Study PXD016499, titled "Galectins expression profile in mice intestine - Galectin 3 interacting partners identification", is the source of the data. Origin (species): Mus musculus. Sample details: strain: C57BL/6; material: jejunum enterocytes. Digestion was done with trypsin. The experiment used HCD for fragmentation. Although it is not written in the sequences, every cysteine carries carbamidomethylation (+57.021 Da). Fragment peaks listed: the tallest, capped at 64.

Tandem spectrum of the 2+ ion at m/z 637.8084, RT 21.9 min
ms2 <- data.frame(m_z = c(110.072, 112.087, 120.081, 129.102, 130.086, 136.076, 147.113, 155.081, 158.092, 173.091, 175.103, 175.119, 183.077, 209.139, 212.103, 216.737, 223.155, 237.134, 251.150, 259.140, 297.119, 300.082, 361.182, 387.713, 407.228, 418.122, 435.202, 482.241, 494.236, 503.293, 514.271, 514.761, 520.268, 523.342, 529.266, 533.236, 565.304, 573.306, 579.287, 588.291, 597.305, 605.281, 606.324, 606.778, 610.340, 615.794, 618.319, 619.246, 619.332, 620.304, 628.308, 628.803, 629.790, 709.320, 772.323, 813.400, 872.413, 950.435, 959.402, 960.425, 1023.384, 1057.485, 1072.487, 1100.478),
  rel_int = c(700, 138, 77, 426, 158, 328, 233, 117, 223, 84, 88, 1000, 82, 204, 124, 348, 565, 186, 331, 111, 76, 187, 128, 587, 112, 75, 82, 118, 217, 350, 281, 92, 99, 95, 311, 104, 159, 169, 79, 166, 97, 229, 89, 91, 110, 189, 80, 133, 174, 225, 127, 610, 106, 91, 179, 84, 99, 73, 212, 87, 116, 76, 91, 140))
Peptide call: (ac)-GTNADRDNLTR
Reliability: fairly high, 85%
Also possible: anything else (very low, 15%)
Mods: acetylation on the N-terminus | Theoretical neutral mass: 1273.6011 Da | Bonds covered: 5 of 10 | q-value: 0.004 | Source protein: Caspase-6 (Casp6, O08738) | Location: 49-59 | Protein's organism: Mus musculus | Precursor neutral mass: 1273.602 Da
Labelled peaks: 175.119 is y1; 503.293 is y4; 618.319 is y5; 387.713 is y6^2; 588.291 is y10^2; 772.323 is b7; 158.092 is y1-NH3; 259.140 is y2-NH3; 872.413 is y7-NH3; 579.287 is y10-H2O^2; 183.077 is b2-H2O; 297.119 is b3-H2O; 173.091 is a2; 628.803 is p-H2O^2; 112.087 is immonium R-NH3